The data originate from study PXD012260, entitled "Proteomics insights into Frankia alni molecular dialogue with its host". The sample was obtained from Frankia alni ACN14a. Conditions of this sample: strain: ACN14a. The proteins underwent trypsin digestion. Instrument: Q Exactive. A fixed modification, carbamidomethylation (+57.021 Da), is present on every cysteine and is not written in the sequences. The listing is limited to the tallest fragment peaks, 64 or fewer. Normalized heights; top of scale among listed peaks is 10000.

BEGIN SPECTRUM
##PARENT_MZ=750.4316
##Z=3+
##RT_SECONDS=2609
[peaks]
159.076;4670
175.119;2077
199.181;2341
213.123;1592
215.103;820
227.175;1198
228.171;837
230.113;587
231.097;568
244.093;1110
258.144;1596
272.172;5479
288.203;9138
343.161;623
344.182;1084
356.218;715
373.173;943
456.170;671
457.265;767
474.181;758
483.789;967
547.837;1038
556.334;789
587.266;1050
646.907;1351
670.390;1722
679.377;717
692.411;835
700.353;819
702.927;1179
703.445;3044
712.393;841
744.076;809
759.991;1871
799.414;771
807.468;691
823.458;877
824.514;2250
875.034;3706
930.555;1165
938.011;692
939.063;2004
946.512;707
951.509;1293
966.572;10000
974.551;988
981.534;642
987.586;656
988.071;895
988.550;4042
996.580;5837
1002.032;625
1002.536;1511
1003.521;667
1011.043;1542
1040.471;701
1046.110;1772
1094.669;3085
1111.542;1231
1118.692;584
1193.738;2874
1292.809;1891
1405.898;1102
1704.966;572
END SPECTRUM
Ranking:
1) SAVDQTEIIVVKPAKGPIDLR	0.99
Molecular formula: C100H173N27O31 | Error: -2.7 ppm | Explained intensity: 69% | Bond coverage: 14 of 20 | Order not shown by the fragments: S1-A2, P13-K15, G16-D19
Fragment ions: 966.572: y9+, 288.203: y2+, 996.580: y18++, 159.076: b2+, 875.034: y16++, 1094.669: y10+, 703.445: y13++, 1193.738: y11+, 199.181: int II-CO, 824.514: y15++, 175.119: y1+, 939.063: y17++, 1292.809: y12+, 759.991: y14++, 1046.110: y19++, 670.390: y6+, 258.144: b3+, 646.907: y12++, 227.175: int II, 930.555: y17-NH3++, 244.093: int DQ, 1405.898: y13+, 344.182: int TEI, 547.837: y10++, 483.789: y9++, 373.173: b4+, 988.071: y18-NH3++, 228.171: int VK, 215.103: int VD, 457.265: int TEII, 474.181: int DQTE, 356.218: int EII, 343.161: int VDQ, 230.113: int QT, 231.097: int TE